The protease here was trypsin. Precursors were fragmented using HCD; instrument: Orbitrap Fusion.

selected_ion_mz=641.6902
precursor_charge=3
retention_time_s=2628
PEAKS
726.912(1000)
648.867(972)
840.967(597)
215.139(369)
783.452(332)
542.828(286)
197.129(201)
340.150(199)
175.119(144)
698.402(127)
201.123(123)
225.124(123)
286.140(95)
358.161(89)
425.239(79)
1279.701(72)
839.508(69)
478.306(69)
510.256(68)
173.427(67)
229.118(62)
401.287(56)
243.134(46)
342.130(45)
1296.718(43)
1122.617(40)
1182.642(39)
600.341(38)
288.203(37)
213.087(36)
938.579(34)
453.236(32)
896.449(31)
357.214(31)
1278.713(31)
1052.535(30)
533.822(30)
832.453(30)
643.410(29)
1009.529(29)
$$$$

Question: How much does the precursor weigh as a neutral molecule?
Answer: In daltons, 1922.049, from (m/z − 1.00728) × 3.

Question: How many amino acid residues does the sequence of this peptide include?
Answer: Its length is 17 residues.

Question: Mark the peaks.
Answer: 175.119 (y1), 288.203 (y2), 401.287 (y3), 643.410 (y5), 478.306 (y8^2), 542.828 (y9^2), 600.341 (y10^2), 1296.718 (y11), 648.867 (y11^2), 698.402 (y12^2), 726.912 (y13^2), 783.452 (y14^2), 840.967 (y15^2), 243.134 (b2), 358.161 (b3), 839.508 (y7-NH3), 938.579 (y8-NH3), 533.822 (y9-H2O^2), 1182.642 (y10-NH3), 1278.713 (y11-H2O), 1279.701 (y11-NH3), 832.453 (y15-NH3^2), 225.124 (b2-H2O), 340.150 (b3-H2O), 453.236 (b4-H2O), 510.256 (b5-H2O), 215.139 (a2), 197.129 (int(VP)), 201.123 (int(ID-CO)), 213.087 (int(PD)), 229.118 (int(ID)), 286.140 (int(DIG)), 342.130 (int(PDE))

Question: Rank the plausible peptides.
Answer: EIDIGVPDEVGRLEILR
Conf.: 99%

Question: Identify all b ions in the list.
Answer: b2 and b3.